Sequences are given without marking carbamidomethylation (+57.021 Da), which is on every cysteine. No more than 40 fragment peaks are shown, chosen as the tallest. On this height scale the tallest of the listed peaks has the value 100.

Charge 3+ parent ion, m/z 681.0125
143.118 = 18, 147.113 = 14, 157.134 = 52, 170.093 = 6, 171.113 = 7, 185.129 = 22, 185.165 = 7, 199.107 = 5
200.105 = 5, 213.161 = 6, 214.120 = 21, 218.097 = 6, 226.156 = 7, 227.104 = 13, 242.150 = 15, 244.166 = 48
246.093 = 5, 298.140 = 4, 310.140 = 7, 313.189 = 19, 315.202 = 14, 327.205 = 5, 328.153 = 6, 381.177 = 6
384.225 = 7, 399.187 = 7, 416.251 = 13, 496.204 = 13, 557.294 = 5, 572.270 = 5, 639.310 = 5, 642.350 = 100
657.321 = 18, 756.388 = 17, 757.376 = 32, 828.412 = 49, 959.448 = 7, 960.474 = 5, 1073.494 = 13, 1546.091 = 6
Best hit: ALQAGSEVIVNMADPETAPK (0.99)
Explained intensity: 88%; Cleavages seen: 14 of 19; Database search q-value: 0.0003; From protein: Minor extracellular protease vpr (SMACR_06677, A0A8S8ZWB8); Location: 451-470; Precursor neutral mass: 2040.016 Da
Ion assignments: 147.113 y1; 157.134 a2; 185.129 b2; 185.165 internal VI-CO; 199.107 internal PE-CO; 200.105 internal QA; 213.161 internal VI; 214.120 internal VN; 218.097 internal NM-CO; 226.156 y2-H2O; 227.104 internal PE; 242.150 internal LQ; 244.166 y2; 246.093 internal NM; 310.140 internal PET-H2O; 313.189 b3; 315.202 y3; 327.205 internal IVN; 328.153 internal PET; 384.225 b4; 399.187 internal PETA; 416.251 y4; 639.310 b7-H2O; 642.350 y6; 657.321 b7; 756.388 b8; 757.376 y7; 828.412 y8; 959.448 y9; 1073.494 y10

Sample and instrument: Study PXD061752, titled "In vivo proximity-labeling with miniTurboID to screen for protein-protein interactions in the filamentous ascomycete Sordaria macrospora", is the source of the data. Source species: Sordaria macrospora. Enzymatic digestion was performed using trypsin. MS used: Q Exactive HF. Multiply charged fragments may be listed at their singly charged m/z, since the data were charge-deconvoluted.